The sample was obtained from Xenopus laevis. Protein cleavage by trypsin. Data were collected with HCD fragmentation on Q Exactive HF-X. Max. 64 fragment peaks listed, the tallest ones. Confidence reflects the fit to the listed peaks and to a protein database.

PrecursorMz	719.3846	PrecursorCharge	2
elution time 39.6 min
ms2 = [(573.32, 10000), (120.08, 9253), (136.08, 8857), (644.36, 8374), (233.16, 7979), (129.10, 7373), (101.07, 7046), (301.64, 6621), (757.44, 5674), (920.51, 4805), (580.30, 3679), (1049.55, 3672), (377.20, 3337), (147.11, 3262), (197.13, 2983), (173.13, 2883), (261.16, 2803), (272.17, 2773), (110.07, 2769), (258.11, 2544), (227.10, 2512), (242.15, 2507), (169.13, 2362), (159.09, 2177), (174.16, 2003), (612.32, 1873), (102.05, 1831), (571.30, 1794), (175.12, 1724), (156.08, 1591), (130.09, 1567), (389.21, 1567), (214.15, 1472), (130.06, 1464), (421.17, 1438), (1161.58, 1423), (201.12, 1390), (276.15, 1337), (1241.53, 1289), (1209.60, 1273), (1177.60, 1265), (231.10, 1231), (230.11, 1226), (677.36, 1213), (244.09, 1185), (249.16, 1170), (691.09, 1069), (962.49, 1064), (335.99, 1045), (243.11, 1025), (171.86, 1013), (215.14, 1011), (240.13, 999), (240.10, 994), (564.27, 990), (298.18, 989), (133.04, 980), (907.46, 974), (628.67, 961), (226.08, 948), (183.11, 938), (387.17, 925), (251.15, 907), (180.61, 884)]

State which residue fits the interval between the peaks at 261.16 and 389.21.
The peaks are 128.05 apart, matching glutamine (Q) with residue mass 128.06.

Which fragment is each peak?
ion	m/z
y1	147.11
y2	276.15
y3	377.20
y5	573.32
y6	644.36
y7	757.44
y8	920.51
y9	1049.55
y10	1177.60
b2	261.16
b3	389.21
b8	962.49
y1-H2O	129.10
y1-NH3	130.09
y10-H2O 2+	580.30
a2	233.16
PV-CO internal	169.13
VT-CO internal	173.13
VT-H2O internal	183.11
PV internal	197.13
VT internal	201.12
LQ-CO internal	214.15
QE-CO internal	230.11
TE internal	231.10
QE-H2O internal	240.10
LQ internal	242.15
QE internal	258.11
PVT internal	298.18
QEY internal	421.17
Imm-Q	101.07
Imm-E	102.05
Imm-F	120.08
Imm-Y	136.08

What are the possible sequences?
1. FLQEYIAPVTEK (99%)

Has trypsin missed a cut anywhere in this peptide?
The peptide contains none.

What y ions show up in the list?
y1, y2, y3, y5, y6, y7, y8, y9 and y10.

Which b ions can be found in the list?
b2, b3 and b8.

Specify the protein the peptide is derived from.
procollagen-lysine 5-dioxygenase (plod3.L, Q7ZY90), residues 621 to 632; number of other genes with the same peptide: 1.